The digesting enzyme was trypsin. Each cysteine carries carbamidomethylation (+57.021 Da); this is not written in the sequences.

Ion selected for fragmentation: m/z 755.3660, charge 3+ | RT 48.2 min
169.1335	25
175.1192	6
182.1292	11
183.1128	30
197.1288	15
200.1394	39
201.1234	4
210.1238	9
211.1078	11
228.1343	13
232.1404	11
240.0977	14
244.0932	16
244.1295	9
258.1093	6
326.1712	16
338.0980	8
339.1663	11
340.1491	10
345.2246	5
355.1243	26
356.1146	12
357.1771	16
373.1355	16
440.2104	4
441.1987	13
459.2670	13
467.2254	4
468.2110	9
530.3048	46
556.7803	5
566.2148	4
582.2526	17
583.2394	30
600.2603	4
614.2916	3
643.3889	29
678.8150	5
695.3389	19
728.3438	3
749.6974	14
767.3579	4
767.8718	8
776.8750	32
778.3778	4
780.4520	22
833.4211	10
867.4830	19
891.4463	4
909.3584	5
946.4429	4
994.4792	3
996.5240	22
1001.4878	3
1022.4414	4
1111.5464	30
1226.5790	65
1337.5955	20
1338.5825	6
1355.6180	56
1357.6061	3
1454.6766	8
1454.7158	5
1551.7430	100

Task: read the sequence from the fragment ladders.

Converting the precursor at m/z 755.3660 (3+) to neutral mass gives 2263.076 Da.

Series: y; read from: C-terminus; start: water plus a proton (19.018):
y1 175.1192: +156.1014 = R
y2 232.1404: +57.0212 = G
y3 345.2246: +113.0842 = L/I
y4 459.2670: +114.0424 = N
y5 530.3048: +71.0378 = A
y6 643.3889: +113.0841 = L/I
y7 780.4520: +137.0631 = H
y8 867.4830: +87.0310 = S
y9 996.5240: +129.0410 = E
y10 1111.5464: +115.0224 = D
y11 1226.5790: +115.0326 = possibly D
y12 1355.6180: +129.0390 = E
y13 1454.6766: +99.0586 = V
y14 1551.7430: +97.0664 = P
Remaining mass between the last y ion and MH+: 712.34 = an unread stretch

b series | from N-terminus | start H+ (1.007):
b2 228.1343: +227.1270 = perhaps A + R, or L/I + N, or Q + V (order unknown)
b3 357.1771: +129.0428 = E
b5 600.2603: +243.0832 = perhaps D + Q, or E + N, or G + W (order unknown)

b 600.2603 plus y 1551.7430 differs from the neutral mass plus two protons by 113.09 = L/I

Reading, N- to C-terminus: {227.1270}E{243.0832}LPVE{115.0326}DESHLANLGR (unresolved stretches are given as masses). L stands for leucine or isoleucine, which have the same mass.

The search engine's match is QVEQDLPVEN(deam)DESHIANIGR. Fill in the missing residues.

- QV: calculated 227.127, observed 227.1270
- QD: calculated 243.086, observed 243.0832
- N(deam): calculated 115.027, observed 115.0326
The peptide's calculated mass is 2263.072 Da.

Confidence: 0.98
What each peak is:
- 175.1192: y1
- 232.1404: y2
- 345.2246: y3
- 459.2670: y4
- 530.3048: y5
- 643.3889: y6
- 780.4520: y7
- 867.4830: y8
- 996.5240: y9
- 1111.5464: y10
- 1226.5790: y11
- 1355.6180: y12
- 1454.6766: y13
- 1551.7430: y14
- 228.1343: b2
- 357.1771: b3
- 600.2603: b5
- 1338.5825: y12-NH3
- 210.1238: b2-H2O
- 211.1078: b2-NH3
- 339.1663: b3-H2O
- 340.1491: b3-NH3
- 467.2254: b4-H2O
- 468.2110: b4-NH3
- 582.2526: b5-H2O
- 583.2394: b5-NH3
- 695.3389: b6-H2O
- 200.1394: a2
- 169.1335: int(PV-CO)
- 197.1288: int(PV)
- 240.0977: int(EQ-H2O)
- 244.0932: int(QD)
- 258.1093: int(EQ)
- 326.1712: int(DLP)
- 355.1243: int(EQD-H2O)
- 373.1355: int(EQD)
- 441.1987: int(PVEN(deam))